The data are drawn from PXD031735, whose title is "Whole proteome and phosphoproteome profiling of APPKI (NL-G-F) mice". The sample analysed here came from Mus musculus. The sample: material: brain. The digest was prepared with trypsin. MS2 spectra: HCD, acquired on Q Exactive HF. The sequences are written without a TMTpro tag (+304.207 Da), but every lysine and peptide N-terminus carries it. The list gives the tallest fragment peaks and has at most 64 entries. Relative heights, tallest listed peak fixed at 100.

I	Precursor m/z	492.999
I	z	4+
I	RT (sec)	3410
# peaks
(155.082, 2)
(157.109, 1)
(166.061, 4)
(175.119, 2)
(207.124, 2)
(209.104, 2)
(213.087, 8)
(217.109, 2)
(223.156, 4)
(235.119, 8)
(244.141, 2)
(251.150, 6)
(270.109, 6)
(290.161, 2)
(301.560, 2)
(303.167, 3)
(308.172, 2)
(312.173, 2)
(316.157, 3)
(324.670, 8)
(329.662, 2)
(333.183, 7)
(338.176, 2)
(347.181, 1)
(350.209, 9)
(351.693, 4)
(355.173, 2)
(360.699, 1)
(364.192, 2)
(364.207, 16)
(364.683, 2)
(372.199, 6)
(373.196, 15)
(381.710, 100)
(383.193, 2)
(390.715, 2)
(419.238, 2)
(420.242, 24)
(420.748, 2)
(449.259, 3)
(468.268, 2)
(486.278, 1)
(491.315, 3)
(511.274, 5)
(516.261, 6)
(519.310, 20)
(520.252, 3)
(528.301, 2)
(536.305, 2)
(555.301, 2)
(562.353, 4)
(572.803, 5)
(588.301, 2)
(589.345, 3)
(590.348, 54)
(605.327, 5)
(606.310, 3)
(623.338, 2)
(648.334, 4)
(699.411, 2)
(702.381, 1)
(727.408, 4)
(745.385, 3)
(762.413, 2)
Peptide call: DVAHLGPDPHRQS[+79.9663]R [firm, 99%]
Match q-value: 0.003
Protein: Dihydropyrimidinase-related protein 2 (Dpysl2, A0AAQ4VMY7)
Position in protein: 70-83
Species: Mus musculus
Order not fixed by the main ion series: P7-D8, P9-S13
Fragment ions:
m/z 155.082: int. GP
m/z 157.109: y1-H2O
m/z 175.119: y1
m/z 207.124: int. PH-CO
m/z 209.104: int. AH
m/z 213.087: int. PD
m/z 223.156: int. HL-CO
m/z 235.119: int. PH
m/z 244.141: y2-H3PO4
m/z 251.150: int. HL
m/z 270.109: int. GPD
m/z 308.172: int. VAH
m/z 333.183: y5-H3PO4^2
m/z 364.207: b4^2
m/z 372.199: y3-H3PO4
m/z 381.710: y6-H3PO4^2
m/z 383.193: int. LGPD
m/z 420.242: b1
m/z 420.748: b5^2
m/z 449.259: b6^2
m/z 491.315: a2
m/z 516.261: y9-H3PO4^2
m/z 519.310: b2
m/z 528.301: y4-H3PO4
m/z 555.301: b8^2
m/z 562.353: a3
m/z 572.803: y10-H3PO4^2
m/z 590.348: b3
m/z 699.411: a4
m/z 727.408: b4
m/z 762.413: y6-H3PO4